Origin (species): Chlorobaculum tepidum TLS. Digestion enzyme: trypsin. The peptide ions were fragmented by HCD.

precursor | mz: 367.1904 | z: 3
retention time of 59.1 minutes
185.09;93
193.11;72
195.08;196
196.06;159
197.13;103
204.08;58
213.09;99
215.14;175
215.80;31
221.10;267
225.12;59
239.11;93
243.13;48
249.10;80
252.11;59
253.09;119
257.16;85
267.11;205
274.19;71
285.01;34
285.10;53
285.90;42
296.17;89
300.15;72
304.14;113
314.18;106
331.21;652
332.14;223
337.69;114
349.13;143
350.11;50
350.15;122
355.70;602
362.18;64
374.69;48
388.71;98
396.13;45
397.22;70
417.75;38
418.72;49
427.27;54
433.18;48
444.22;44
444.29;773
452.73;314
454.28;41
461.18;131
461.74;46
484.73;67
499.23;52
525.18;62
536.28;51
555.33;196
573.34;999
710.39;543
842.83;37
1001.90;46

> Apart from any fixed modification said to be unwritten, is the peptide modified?
Yes. Reportable: oxidation on M3.

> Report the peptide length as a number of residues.
It contains 9 residues.

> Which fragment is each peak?
274.19 [y2], 331.21 [y3], 444.29 [y4], 573.34 [y5], 710.39 [y6], 355.70 [y6++], 243.13 [b2], 257.16 [y2-NH3], 314.18 [y3-NH3], 427.27 [y4-NH3], 555.33 [y5-H2O], 484.73 [y8-H2O++], 225.12 [b2-H2O], 215.14 [a2], 239.11 [internal HE-CO], 249.10 [internal HE-H2O], 267.11 [internal HE], 285.10 [internal M(ox)H], 300.15 [internal ELG]

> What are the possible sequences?
1. LEM(ox)HELGVR [secure]

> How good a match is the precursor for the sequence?
The calculated m/z equals 367.1903; accordingly, the error equals +0.2 ppm.

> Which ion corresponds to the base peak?
That peak, m/z 573.34, is y5: the last 5 residues (ELGVR), charge 1+.